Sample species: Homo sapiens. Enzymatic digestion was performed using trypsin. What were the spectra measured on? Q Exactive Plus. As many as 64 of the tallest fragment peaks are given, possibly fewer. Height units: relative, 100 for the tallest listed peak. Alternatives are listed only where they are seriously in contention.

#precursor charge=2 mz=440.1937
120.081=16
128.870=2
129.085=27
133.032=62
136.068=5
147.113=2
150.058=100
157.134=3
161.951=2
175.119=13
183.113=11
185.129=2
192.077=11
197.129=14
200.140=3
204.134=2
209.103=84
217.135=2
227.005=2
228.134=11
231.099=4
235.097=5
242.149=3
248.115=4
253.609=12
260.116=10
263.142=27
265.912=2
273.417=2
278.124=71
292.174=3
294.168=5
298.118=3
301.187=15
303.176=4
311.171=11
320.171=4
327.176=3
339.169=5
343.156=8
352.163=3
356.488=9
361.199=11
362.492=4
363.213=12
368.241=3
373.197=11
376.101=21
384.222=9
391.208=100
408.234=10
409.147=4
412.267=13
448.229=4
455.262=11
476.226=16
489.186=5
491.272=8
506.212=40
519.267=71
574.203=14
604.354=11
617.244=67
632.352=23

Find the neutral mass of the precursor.
Multiplying (m/z − 1.00728) by 2 gives a neutral mass of 878.373 Da.

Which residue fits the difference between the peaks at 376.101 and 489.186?
With a residue mass of 113.084, leucine or isoleucine (L/I) matches the gap of 113.085.

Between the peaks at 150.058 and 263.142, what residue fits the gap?
A difference of 113.084 is observed; it matches leucine or isoleucine (L/I), residue mass 113.084.

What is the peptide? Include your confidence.
AHS[Phospho]IQIM (confident)

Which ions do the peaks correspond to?
150.06  y1
209.10  b2
519.27  b5-H3PO4
278.12  b3-H3PO4
617.24  b5
263.14  y2
632.35  b6-H3PO4
376.10  b3
489.19  b4
409.15  S[Phospho]IQ internal
242.15  IQ internal